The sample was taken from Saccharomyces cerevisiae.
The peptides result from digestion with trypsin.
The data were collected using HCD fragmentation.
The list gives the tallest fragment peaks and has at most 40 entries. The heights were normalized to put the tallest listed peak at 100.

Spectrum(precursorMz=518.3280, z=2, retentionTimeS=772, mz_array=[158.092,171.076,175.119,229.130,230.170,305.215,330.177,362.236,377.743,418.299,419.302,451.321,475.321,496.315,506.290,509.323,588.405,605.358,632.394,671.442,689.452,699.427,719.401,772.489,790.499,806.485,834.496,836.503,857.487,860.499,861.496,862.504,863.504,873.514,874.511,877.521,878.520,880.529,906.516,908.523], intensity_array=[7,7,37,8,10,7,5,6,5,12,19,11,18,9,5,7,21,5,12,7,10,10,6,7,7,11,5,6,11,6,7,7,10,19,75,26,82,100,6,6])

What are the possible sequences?
[TMTpro]-GILTTAR
Match confidence: 99%
Other contenders: none

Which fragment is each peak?
158.092 [y1-17] | 175.119 [y1] | 229.130 [y2-17] | 305.215 [cleaved tag] | 330.177 [y3-17] | 362.236 [b1] | 475.321 [b2] | 509.323 [precursor-18(2+)] | 588.405 [b3] | 671.442 [b4-18] | 689.452 [b4] | 772.489 [b5-18] | 790.499 [b5]

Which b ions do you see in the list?
b1, b2, b3, b4 and b5.

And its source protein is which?
Fatty acid synthase subunit alpha (FAS2, P19097), residues 1424 to 1430.